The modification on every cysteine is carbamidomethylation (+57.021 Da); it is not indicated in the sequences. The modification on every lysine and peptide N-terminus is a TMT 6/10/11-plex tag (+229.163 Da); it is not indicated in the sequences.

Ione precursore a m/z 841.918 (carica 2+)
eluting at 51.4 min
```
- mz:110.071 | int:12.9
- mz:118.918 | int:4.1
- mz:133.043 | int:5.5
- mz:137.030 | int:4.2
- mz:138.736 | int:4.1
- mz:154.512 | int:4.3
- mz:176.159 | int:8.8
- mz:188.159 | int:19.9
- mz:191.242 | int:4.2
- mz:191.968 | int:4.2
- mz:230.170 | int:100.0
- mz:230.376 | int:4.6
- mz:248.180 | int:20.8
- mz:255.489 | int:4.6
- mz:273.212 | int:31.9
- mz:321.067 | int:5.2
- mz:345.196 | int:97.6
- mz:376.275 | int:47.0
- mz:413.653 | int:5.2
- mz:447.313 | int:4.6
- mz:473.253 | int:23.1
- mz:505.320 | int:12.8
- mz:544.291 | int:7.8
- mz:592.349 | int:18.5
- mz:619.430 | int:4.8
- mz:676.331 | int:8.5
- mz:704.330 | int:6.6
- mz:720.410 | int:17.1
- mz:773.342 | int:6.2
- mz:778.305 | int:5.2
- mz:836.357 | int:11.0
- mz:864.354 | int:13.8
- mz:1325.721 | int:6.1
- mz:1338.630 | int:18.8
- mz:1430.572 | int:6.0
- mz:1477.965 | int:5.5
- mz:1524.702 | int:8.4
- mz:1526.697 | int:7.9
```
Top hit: N(deam)QACCVQSEK - firm
Monoisotopic mass: 1681.8169 Da | Cleavages seen: 9 of 9 | Source protein: GDH/6PGL endoplasmic bifunctional protein (H6PD, O95479) | Location: 375-384 | Measured neutral mass: 1681.821 Da | Order not shown by the fragments: none
Peak identities:
133.043: immonium C(cam)
230.170: intact tag
321.067: internal-CC
345.196: b1
376.275: y1
473.253: b2
505.320: y2
544.291: b3
592.349: y3
676.331: a4
704.330: b4
720.410: y4
836.357: a5
864.354: b5
1338.630: y9

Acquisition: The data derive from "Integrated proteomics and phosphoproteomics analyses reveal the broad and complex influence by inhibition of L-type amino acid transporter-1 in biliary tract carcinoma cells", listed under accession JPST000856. This sample is of Homo sapiens origin. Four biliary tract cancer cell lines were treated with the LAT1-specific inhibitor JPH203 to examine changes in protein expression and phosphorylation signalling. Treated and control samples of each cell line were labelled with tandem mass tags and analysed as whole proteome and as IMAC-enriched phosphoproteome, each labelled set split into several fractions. Recorded for this sample: strain: KKU-100; material: biliary tract cancer cells; extract: whole proteome. Proteins were subjected to digestion with trypsin. Analysis was carried out on Q Exactive.